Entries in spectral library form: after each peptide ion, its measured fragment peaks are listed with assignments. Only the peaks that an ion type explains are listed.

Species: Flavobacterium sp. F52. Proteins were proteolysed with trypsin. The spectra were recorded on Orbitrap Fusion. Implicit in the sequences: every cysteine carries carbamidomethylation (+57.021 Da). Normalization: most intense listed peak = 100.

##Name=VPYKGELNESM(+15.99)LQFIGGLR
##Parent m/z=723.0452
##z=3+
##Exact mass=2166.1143
(345.2212 11) [y3+] (402.2452 74) [y4+] (452.2754 10) [y8++] (515.3271 44) [y5+]
(515.7634 30) [b9++] (560.2915 10) [y10-H2O++] (569.3058 23) [y10++] (623.7890 16) [b11-H2O++]
(632.7939 62) [b11++] (662.3989 96) [y6+] (689.3404 31) [b12++] (690.0211 32) [y18+++]
(717.0376 11) [precursor-H2O+++] (717.3757 31) [precursor-NH3+++] (753.3604 33) [b13++] (787.4289 16) [b7+]
(790.4561 100) [y7+] (901.4702 10) [b8+] (903.5361 48) [y8+] (986.0005 10) [y17++]
(1034.5248 20) [y18++] (1050.5712 11) [y9+]
ID confidence: 99%

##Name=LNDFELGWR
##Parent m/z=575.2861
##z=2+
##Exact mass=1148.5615
(228.1352 6) [b2+] (343.1608 17) [b3+] (361.1983 5) [y2+] (392.1473 4) [int. DFE]
(401.1912 2) [y3-NH3+] (418.2195 47) [y3+] (473.2052 4) [b4-NH3+] (506.1870 5) [int. NDFE]
(518.7437 4) [y8++] (531.3029 71) [y4+] (591.2756 2) [a5+] (602.2516 11) [b5-NH3+]
(619.2672 5) [b5+] (642.3329 7) [y5-H2O+] (660.3448 87) [y5+] (732.3632 2) [b6+]
(807.4112 74) [y6+] (904.4221 4) [y7-H2O+] (922.4385 100) [y7+] (1019.4557 8) [y8-NH3+]
(1020.4675 9) [y8-NH3+ iso1] (1036.4828 58) [y8+]
ID confidence: 99%

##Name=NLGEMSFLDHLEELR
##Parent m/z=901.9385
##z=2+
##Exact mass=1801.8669
(288.2055 15) [y2+] (431.1992 14) [int. LGEM] (546.2868 31) [y4+] (629.8201 27) [y10++]
(632.2763 13) [b6+] (695.3516 21) [y11++] (759.8704 16) [y12++] (760.3782 27) [y12++ iso1]
(788.3773 61) [y13++] (796.4295 41) [y6+] (892.9316 14) [precursor-H2O++] (893.4277 100) [precursor-NH3++]
(911.4737 29) [y7+] (1258.6486 15) [y10+]
ID confidence: 99%

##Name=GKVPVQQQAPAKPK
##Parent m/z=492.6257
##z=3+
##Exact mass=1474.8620
(244.1677 10) [y2+] (267.1807 8) [b3-H2O+] (285.1938 14) [b3+] (297.1923 26) [int. PAK]
(325.1889 5) [int. PVQ] (368.2304 4) [int. APAK] (369.2236 8) [b7++] (372.2614 5) [y3+]
(382.2465 7) [b4+] (424.2530 5) [int. VPVQ] (425.7375 5) [y8-NH3++] (443.2967 7) [y4+]
(453.3167 8) [a5+] (468.7710 7) [b9++] (481.3099 26) [b5+] (540.3490 100) [y5+]
(581.3021 18) [int. PVQQQ] (587.8391 23) [y11-NH3++] (596.3435 50) [y11++] (609.3702 25) [b6+]
(611.3857 31) [y6+] (645.8748 21) [y12++] (652.3444 11) [int. PVQQQA] (722.4177 20) [y7-NH3+]
(737.4241 10) [b7+] (739.4456 25) [y7+] (850.4647 15) [y8-NH3+] (865.4887 6) [b8+]
(867.4985 15) [y8+]
ID confidence: 99%